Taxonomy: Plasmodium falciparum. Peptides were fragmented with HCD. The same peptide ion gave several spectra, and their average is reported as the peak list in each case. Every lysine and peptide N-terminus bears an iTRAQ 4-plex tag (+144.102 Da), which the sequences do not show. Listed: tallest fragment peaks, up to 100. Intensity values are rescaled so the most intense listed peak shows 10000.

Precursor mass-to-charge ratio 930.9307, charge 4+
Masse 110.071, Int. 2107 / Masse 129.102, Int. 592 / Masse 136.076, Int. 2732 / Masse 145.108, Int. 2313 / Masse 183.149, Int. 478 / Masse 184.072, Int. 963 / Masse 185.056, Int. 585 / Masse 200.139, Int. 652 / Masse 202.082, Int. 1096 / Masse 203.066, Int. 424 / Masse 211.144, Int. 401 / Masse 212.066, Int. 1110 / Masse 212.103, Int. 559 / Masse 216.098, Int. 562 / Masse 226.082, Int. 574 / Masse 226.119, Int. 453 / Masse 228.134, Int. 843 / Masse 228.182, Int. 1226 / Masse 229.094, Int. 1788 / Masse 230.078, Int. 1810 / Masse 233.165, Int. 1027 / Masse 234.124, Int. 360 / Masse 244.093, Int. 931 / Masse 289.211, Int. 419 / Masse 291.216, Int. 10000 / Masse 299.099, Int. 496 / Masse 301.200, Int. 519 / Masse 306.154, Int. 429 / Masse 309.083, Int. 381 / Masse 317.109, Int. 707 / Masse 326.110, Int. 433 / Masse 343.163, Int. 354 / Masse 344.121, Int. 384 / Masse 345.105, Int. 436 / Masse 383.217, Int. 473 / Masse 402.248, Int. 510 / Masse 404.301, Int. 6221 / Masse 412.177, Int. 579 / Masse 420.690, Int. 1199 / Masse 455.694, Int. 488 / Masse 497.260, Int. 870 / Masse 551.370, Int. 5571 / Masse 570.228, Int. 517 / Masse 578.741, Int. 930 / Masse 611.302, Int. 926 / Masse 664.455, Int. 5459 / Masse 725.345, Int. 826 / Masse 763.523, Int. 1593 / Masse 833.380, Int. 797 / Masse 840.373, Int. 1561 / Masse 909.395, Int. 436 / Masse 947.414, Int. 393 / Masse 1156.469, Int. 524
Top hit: HTNNNDSNDSNDNDYNSKEDDNFVLFLK [highly likely, 90%]
Modifications: only the fixed ones
Calculated mass: 3719.6937 Da
Share of listed intensity explained: 82%
Backbone bonds with an ion: 11 of 27
Explained peaks:
- imm H, 110.071
- imm Y, 136.076
- whole tag, 145.108
- internal SN-H2O, 184.072
- internal DS-H2O, 185.056
- internal SN, 202.082
- internal DS, 203.066
- internal TN, 216.098
- internal NN, 229.094
- internal ND, 230.078
- y1, 291.216
- internal NDS-H2O, 299.099
- b4++, 306.154
- internal NDS, 317.109
- internal NND, 344.121
- internal DND, 345.105
- b2, 383.217
- internal KE, 402.248
- y2, 404.301
- b6-NH3++, 412.177
- b6++, 420.690
- b7-NH3++, 455.694
- b3, 497.260
- y3, 551.370
- b9-NH3++, 570.228
- b9++, 578.741
- b4, 611.302
- y4, 664.455
- b5, 725.345
- y5, 763.523
- b6, 840.373
- b7-H2O, 909.395
- b9, 1156.469